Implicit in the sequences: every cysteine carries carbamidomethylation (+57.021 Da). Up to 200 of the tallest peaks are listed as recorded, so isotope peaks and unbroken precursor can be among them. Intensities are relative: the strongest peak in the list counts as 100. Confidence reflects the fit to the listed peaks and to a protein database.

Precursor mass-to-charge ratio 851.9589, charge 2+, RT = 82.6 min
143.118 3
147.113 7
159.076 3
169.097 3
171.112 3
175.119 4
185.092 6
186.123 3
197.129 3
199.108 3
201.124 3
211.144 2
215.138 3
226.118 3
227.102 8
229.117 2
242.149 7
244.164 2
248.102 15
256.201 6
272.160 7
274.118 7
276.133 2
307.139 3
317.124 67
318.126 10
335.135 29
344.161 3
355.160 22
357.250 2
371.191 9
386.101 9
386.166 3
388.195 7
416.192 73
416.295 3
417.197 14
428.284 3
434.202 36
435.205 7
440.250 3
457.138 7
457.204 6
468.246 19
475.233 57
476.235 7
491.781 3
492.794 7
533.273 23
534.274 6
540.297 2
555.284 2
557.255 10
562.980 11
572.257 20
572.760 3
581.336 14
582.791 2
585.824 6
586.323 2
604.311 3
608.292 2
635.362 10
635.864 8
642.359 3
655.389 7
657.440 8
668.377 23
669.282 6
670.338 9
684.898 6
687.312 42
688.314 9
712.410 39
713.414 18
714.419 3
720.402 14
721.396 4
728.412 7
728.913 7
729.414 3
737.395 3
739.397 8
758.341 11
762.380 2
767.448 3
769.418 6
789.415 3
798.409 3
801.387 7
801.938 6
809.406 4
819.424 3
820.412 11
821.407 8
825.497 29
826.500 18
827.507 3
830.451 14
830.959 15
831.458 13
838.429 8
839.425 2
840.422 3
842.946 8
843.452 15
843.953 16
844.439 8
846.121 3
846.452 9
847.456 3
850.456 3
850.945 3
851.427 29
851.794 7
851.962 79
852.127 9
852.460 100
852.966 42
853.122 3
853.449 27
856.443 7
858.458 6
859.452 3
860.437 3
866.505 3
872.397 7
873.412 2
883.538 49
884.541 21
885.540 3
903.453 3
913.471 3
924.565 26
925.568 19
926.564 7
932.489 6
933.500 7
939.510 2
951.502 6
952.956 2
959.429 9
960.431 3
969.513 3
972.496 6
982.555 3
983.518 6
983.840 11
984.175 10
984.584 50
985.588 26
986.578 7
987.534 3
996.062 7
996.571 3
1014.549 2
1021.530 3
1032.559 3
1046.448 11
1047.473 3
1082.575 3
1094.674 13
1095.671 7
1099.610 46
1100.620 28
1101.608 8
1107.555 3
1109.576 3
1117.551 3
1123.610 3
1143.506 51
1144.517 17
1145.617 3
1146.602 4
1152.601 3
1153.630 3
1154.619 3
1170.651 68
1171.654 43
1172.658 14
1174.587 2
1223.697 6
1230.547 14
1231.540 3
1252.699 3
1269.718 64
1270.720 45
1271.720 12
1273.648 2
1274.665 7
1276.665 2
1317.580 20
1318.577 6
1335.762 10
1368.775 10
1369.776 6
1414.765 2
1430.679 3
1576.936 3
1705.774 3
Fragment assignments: 147.113 y_1, 416.295 y_3, 657.440 y_5, 883.538 y_7, 984.584 y_8, 492.794 y_8²⁺, 1099.610 y_9, 1170.651 y_10, 585.824 y_10²⁺, 1269.718 y_11, 635.362 y_11²⁺, 1368.775 y_12, 684.898 y_12²⁺, 728.412 y_13²⁺, 801.938 y_14²⁺, 248.102 b_2, 335.135 b_3, 434.202 b_4, 533.273 b_5, 604.311 b_6, 866.505 y_7-NH3, 1082.575 y_9-NH3, 1153.630 y_10-NH3, 1252.699 y_11-NH3, 317.124 b_3-H2O, 416.192 b_4-H2O, 307.139 a_3, 842.946 parent-H2O²⁺, 843.452 parent-NH3²⁺, 851.962 parent²⁺, 143.118 internal VA-CO, 171.112 internal VA, 199.108 internal TP, 227.102 internal PE, 242.149 internal LQ, 371.191 internal ELQ, 468.246 internal PELQ, 318.126 b_3-H2O iso1, 417.197 b_4-H2O iso1, 435.205 b_4 iso1, 534.274 b_5 iso1, 586.323 y_10²⁺ iso1, 635.864 y_11²⁺ iso1, 728.913 y_13²⁺ iso1, 729.414 y_13²⁺ iso2, 843.953 parent-NH3²⁺ iso1, 852.460 parent²⁺ iso1, 852.966 parent²⁺ iso2, 884.541 y_7 iso1, 885.540 y_7 iso2, 985.588 y_8 iso1, 1100.620 y_9 iso1, 1171.654 y_10 iso1, 1172.658 y_10 iso2, 1270.720 y_11 iso1, 1271.720 y_11 iso2, 1369.776 y_12 iso1
Ranked matches:
1. (carb)-GFSVVADTPELQRIK, probability 0.99
Chemical formula: C75H123N21O24
Mass error: -1.0 ppm
Explained intensity: 51%
Bonds covered: 11 of 14
Organism: Homo sapiens
Stretches of unproven order: P9-E10, L11-Q12, R13-I14

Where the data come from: The material is from Homo sapiens. enzyme=trypsin. The technique used to fragment the peptides was HCD.